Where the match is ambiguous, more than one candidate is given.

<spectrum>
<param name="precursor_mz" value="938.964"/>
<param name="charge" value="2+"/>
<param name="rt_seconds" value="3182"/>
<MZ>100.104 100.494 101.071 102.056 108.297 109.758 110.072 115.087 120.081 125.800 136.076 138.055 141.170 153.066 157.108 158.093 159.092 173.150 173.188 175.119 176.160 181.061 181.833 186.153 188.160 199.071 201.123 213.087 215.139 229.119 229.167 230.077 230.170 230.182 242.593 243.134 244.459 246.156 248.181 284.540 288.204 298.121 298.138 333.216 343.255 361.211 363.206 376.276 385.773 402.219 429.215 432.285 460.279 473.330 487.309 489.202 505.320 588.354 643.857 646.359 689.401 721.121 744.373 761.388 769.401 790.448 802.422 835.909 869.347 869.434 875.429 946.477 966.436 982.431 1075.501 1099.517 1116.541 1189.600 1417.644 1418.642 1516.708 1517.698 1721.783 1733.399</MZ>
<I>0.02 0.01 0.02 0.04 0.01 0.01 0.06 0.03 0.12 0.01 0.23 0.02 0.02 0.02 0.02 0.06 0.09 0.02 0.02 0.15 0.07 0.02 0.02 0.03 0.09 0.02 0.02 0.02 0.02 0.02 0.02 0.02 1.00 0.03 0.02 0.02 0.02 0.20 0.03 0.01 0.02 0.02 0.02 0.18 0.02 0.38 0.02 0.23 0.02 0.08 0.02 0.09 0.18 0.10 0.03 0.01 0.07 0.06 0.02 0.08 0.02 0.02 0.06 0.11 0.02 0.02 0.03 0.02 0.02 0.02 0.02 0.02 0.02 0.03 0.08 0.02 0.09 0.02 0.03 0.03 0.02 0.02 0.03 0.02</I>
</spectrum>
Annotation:
y1: 175.12
y2: 246.16
y6: 802.42
y9: 1116.54
y11: 1417.64
y12: 1516.71
b1: 361.21
b2: 460.28
b3: 646.36
b4: 761.39
b5: 875.43
b7: 1075.50
y1-H2O: 157.11
y1-NH3: 158.09
y9-NH3: 1099.52
a1: 333.22
a2: 432.29
Imm-Q: 101.07
Imm-E: 102.06
Imm-W: 159.09
intact tag: 230.17
y11 isotope: 1418.64
Best candidate: (tmt)-MVWDNAEIQWEAR, probability 99%
Chemical formula: C81[13C]4H126N21[15N]O24S | Calculated mass: 1875.9141 Da | Backbone bonds with an ion: 8 of 12 | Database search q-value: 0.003 | Protein: Ecto-ADP-ribosyltransferase 3 (Art3, Q8R2G4) | Residues: 68-80 | Taxon: Mus musculus | Measured neutral mass: 1875.913 Da

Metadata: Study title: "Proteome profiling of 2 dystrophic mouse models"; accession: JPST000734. The sample was obtained from Mus musculus. Experimental condition: strain: C57BL/6 background; material: tibialis anterior muscle; health: mixed: healthy and Duchenne muscular dystrophy models; time: 80 weeks of age; multiplexed genotypes: wild type, mdx, mdx52 (3 mice each); fraction: IEF fraction 26. Protein cleavage by trypsin. How were the spectra acquired? On Q Exactive, using HCD.